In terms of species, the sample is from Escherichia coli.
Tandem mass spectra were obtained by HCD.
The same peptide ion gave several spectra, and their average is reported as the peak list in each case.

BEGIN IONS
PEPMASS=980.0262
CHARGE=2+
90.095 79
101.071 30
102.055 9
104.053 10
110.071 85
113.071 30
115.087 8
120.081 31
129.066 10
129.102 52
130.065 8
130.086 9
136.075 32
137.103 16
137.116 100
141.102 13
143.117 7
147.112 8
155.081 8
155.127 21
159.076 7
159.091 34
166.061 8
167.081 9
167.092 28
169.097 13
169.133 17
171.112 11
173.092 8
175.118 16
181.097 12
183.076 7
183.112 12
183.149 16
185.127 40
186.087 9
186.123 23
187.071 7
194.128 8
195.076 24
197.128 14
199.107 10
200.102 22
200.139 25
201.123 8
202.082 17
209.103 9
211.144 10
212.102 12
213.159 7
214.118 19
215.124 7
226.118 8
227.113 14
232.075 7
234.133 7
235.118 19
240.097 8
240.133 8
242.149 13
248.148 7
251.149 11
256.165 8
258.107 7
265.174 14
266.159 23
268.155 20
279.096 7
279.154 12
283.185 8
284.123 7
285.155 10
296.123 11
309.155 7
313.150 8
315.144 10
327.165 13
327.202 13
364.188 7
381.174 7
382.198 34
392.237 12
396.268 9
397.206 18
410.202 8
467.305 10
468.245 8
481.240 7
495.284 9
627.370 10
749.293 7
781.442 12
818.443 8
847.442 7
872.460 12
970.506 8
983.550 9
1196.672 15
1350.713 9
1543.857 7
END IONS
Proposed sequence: MK(+8.01)NINPTQTAAWQALQK(+8.01)
How sure: 90%
Close rivals: none
Modified residues: a heavy SILAC label on K2 and a heavy SILAC label on K17 | Calculated monoisotopic mass: 1958.0379 Da | Protein match: Glucose-6-phosphate isomerase (pgi, P0A6T1) | Taxon: Escherichia coli
Labelled peaks:
y_1-H2O: 137.116
immonium W: 159.091
b_3: 382.198
immonium Q: 101.071
y_2-NH3: 266.159
y_1: 155.127
b_2: 268.155
y_2-H2O: 265.174
y_6: 781.442
y_4: 467.305
immonium M: 104.053
b_4: 495.284
y_3: 396.268
y_12: 1350.713
y_2: 283.185
b_8^2: 468.245
b_3-H2O: 364.188